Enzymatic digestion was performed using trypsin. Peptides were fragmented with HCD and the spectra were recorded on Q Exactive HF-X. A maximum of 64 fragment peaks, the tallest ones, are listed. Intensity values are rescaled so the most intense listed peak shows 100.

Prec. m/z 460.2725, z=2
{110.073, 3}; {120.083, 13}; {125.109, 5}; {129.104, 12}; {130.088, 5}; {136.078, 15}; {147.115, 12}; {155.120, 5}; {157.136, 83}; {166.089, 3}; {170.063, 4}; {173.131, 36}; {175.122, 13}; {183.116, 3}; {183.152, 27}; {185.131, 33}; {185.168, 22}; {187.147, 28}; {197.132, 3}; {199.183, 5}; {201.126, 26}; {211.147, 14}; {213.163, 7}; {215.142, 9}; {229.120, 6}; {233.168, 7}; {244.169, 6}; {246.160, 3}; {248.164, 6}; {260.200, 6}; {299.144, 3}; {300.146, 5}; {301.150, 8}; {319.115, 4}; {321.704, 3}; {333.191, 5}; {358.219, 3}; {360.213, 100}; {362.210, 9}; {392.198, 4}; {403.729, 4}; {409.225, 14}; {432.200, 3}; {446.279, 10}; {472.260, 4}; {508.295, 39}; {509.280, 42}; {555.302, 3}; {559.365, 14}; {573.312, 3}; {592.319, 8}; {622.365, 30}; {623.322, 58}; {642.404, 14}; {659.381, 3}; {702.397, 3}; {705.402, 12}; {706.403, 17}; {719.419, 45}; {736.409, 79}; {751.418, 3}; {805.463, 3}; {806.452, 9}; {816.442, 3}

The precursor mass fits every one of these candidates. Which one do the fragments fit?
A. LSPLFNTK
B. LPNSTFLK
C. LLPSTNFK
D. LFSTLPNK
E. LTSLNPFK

Answer: A

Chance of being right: 0.99
Assignments: 120.08 -> immonium F | 129.10 -> y1-H2O | 130.09 -> y1-NH3 | 147.12 -> y1 | 173.13 -> a2 | 183.12 -> b2-H2O | 201.13 -> b2 | 248.16 -> y2 | 358.22 -> int PLF | 360.21 -> y6++ | 362.21 -> y3 | 403.73 -> y7++ | 472.26 -> int PLFN | 509.28 -> y4 | 573.31 -> int PLFNT | 622.37 -> y5 | 702.40 -> y6-NH3 | 719.42 -> y6 | 806.45 -> y7
Apparently also in the isolation window: IVM[Oxidation]LLTGR, charge 2, m/z 459.78; its peaks: 175.12 -> y1 | 213.16 -> b2 | 333.19 -> y3 | 446.28 -> y4 | 559.37 -> y5 | 706.40 -> y6